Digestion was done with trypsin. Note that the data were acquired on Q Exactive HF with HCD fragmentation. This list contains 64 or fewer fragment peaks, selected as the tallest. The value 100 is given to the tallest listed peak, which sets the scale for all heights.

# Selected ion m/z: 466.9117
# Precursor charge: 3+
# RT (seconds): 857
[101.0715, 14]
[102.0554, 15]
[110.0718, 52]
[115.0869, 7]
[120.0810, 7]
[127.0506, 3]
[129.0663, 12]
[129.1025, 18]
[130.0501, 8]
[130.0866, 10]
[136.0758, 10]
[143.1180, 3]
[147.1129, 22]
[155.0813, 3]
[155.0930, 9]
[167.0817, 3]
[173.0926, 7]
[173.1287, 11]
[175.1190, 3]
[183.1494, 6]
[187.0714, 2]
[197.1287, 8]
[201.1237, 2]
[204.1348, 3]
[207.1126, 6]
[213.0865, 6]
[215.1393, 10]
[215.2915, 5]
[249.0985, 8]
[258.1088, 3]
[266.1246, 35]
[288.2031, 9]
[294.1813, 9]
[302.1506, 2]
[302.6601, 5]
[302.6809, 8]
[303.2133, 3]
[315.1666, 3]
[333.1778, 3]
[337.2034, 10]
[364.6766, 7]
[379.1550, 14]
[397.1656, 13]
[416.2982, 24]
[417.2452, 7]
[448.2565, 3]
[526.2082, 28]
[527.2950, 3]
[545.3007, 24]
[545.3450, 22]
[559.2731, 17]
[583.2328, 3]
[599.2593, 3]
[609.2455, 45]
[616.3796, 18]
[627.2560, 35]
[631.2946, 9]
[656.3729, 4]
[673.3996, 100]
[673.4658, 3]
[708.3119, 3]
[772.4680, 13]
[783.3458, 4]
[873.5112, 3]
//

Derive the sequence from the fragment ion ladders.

Charge 3+ and m/z 466.9117 put the neutral mass of the precursor at 1397.713 Da.

y ions read from the C-terminal end; the starting point is water plus a proton (19.018):
y1 147.1129: +128.0951 = K
y2 303.2133: +156.1004 = R
y3 416.2982: +113.0849 = L/I
y4 545.3450: +129.0468 = E
y5 616.3796: +71.0346 = A
y6 673.3996: +57.0200 = G
y7 772.4680: +99.0684 = V
y8 873.5112: +101.0432 = T
Spacing between the final y ion and MH+: 525.21 = a gap of unknown composition

b series (read from the N-terminus; start 1.007, a proton):
b2 266.1246: +265.1173 = a gap consistent with H + Q
b3 397.1656: +131.0410 = M
b4 526.2082: +129.0426 = E
b5 627.2560: +101.0478 = T
b ion 783.3458: +156.0898 = a gap consistent with R, or G + V

Result: {265.1173}METVGAELRK, incomplete where a mass is shown. Any L could be I.

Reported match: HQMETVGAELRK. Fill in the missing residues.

265.1173 = HQ (calculated 265.117)
Peptide mass: 1397.709 Da (calculated).

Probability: 99%
Annotated peaks:
101.07  immonium Q
102.06  immonium E
110.07  immonium H
129.07  GA internal
129.10  y(1)-H2O
130.09  y(1)-NH3
147.11  y(1)
173.13  TV-CO internal
201.12  TV internal
249.10  b(2)-NH3
258.11  GAE internal
266.12  b(2)
303.21  y(2)
337.20  y(6)^2
379.16  b(3)-H2O
397.17  b(3)
416.30  y(3)
526.21  b(4)
545.35  y(4)
599.26  a(5)
609.25  b(5)-H2O
616.38  y(5)
627.26  b(5)
656.37  y(6)-NH3
673.40  y(6)
708.31  b(6)-H2O
772.47  y(7)
783.35  b(7)
873.51  y(8)